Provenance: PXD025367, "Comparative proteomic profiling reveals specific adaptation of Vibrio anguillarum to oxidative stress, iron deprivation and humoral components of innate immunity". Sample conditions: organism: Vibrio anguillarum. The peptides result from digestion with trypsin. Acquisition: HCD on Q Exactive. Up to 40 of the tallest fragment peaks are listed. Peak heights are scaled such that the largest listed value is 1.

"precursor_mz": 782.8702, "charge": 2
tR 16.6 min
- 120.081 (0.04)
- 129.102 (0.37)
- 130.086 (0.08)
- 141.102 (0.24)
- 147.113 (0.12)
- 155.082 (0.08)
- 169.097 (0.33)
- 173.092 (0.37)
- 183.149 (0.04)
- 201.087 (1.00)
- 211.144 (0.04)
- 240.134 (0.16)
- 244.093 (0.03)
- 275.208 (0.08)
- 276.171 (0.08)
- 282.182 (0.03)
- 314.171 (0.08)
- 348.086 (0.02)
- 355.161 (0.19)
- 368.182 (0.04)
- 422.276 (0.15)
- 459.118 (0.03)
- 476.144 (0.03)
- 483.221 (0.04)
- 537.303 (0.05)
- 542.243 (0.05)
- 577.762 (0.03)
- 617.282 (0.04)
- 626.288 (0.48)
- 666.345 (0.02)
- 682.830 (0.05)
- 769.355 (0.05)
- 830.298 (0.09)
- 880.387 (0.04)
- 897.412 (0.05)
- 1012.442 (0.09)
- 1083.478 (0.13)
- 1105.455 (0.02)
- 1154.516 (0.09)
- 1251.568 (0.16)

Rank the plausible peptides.
AELPAADQCEDFKK
Assignment confidence: 99%

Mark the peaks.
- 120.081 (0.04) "F immonium"
- 129.102 (0.37) "y1-H2O"
- 130.086 (0.08) "y1-NH3"
- 141.102 (0.24) "int(PA-CO)"
- 147.113 (0.12) "y1"
- 155.082 (0.08) "unknown"
- 169.097 (0.33) "int(PA)"
- 173.092 (0.37) "a2"
- 183.149 (0.04) "int(LP-CO)"
- 201.087 (1.00) "b2"
- 211.144 (0.04) "int(LP)"
- 240.134 (0.16) "int(PAA)"
- 244.093 (0.03) "int(DQ)"
- 275.208 (0.08) "y2"
- 276.171 (0.08) "int(FK)"
- 282.182 (0.03) "int(LPA)"
- 314.171 (0.08) "b3"
- 348.086 (0.02) "int(CED)"
- 355.161 (0.19) "int(PAAD)"
- 368.182 (0.04) "unknown"
- 422.276 (0.15) "y3"
- 459.118 (0.03) "unknown"
- 476.144 (0.03) "int(DQCE)"
- 483.221 (0.04) "int(PAADQ)"
- 537.303 (0.05) "y4"
- 542.243 (0.05) "y9^2"
- 577.762 (0.03) "y10^2"
- 617.282 (0.04) "y11-H2O^2"
- 626.288 (0.48) "y11^2"
- 666.345 (0.02) "y5"
- 682.830 (0.05) "y12^2"
- 769.355 (0.05) "y6"
- 830.298 (0.09) "unknown"
- 880.387 (0.04) "y7-NH3"
- 897.412 (0.05) "y7"
- 1012.442 (0.09) "y8"
- 1083.478 (0.13) "y9"
- 1105.455 (0.02) "unknown"
- 1154.516 (0.09) "y10"
- 1251.568 (0.16) "y11"

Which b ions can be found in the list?
b2 and b3.

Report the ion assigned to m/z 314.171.
It is b3 at m/z 314.171: the first 3 residues (AEL), charge 1+.